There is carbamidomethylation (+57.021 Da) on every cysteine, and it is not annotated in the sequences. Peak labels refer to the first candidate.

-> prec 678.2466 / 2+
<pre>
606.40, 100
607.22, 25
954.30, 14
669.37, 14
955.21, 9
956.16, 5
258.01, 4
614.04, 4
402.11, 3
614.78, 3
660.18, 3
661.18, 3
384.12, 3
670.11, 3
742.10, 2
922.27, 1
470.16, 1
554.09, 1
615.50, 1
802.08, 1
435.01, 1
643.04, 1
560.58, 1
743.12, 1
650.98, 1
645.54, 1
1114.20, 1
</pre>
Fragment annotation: b4-H2O (384.12); b4 (402.11); y4 (554.09); b6 (614.04); prec-H2O^2+ (669.37); y6 (742.10); y6 M+1 (743.12); y8 (954.30); y8 M+1 (955.21)
Ranked matches:
#1 GAP[Oxidation]CPDGMCCSK: strong
Modifications: oxidation on P3; Molecular formula: C50H82N16O20S4; Monoisotopic mass: 1354.4774 Da; Precursor mass error: +0.9 ppm; Residues the ladder does not order: G1-C4, P5-D6, G7-M8, C9-K12

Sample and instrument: Peptides were generated by digestion with trypsin. Note that fragmentation was by CID. Fragments were measured at unit resolution, so match them within 0.5 m/z.